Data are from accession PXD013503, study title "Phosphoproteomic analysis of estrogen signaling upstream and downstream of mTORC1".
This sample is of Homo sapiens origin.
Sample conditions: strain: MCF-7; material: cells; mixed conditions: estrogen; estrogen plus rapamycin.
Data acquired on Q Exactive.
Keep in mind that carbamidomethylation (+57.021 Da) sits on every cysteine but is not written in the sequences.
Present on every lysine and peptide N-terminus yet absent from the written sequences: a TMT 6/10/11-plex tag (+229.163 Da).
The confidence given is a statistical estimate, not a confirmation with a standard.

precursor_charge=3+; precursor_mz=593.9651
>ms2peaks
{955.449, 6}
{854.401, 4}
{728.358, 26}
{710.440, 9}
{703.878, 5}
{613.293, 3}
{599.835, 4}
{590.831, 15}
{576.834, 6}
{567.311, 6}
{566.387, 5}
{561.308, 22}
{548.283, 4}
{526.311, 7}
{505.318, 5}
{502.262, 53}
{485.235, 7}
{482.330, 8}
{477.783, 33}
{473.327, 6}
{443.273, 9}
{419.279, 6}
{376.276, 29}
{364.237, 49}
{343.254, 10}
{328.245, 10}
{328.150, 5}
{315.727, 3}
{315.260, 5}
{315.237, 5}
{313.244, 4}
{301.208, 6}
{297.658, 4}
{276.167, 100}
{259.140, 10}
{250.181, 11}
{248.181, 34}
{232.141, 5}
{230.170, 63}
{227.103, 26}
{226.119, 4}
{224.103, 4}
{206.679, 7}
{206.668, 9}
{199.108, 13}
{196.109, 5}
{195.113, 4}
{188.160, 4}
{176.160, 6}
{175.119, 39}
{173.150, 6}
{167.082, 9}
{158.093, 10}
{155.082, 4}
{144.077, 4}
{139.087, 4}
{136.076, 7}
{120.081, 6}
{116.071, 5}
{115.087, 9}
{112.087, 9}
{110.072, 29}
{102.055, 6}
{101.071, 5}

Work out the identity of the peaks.
  102.055 immonium E
  112.087 immonium R-NH3
  158.093 y1-NH3
  175.119 y1
  199.108 PE-CO internal
  227.103 PE internal
  230.170 intact tag
  250.181 b2²⁺
  259.140 y2-NH3
  276.167 y2
  315.260 a1
  328.150 PET internal
  343.254 b1
  364.237 b4²⁺
  443.273 b6²⁺
  477.783 b7-H3PO4²⁺
  482.330 b2-NH3
  485.235 y4-NH3
  502.262 y4
  526.311 b8-H3PO4²⁺
  561.308 precursor-H3PO4³⁺
  590.831 b9-H3PO4²⁺
  613.293 y5-H2O
  703.878 b11-H3PO4²⁺
  710.440 b4-NH3
  728.358 y6
  854.401 y8-H3PO4
  955.449 y9-H3PO4

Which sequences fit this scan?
{"LRLDTGS[Phospho]PEPETR": "98%"}